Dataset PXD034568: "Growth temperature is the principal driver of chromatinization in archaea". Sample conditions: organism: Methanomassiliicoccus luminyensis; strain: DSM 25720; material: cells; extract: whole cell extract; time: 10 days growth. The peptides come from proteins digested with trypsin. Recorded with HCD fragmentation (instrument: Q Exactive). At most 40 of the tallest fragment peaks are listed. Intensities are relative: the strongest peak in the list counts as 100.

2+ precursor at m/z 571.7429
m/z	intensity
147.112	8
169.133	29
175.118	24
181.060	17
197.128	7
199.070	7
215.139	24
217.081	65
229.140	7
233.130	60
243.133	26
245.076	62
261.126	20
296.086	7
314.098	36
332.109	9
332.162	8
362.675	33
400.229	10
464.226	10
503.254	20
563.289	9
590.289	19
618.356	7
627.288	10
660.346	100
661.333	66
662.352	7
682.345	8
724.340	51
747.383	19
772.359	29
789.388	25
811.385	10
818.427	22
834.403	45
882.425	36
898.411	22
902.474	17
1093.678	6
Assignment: DESSPYAAM(ox)R 99%
Modified residues: oxidation on M9; Calculated monoisotopic mass: 1141.4710 Da; Mass error: +0.2 ppm; Intensity explained: 51%; Backbone bonds with an ion: 6 of 9; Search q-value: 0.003; Precursor neutral mass: 1141.471 Da; Residues whose order the peaks leave open: D1-E2, A7-M9
Peak assignments: y1 175.118, a2 217.081, b2 245.076, b3-H2O 314.098, b3 332.109, internal PYA 332.162, y6^2 362.675, y4-CH4SO 400.229, y4 464.226, y5-CH4SO 563.289, y5 627.288, y6-CH4SO 660.346, y6 724.340, y7 811.385, y8-CH4SO 834.403, y8 898.411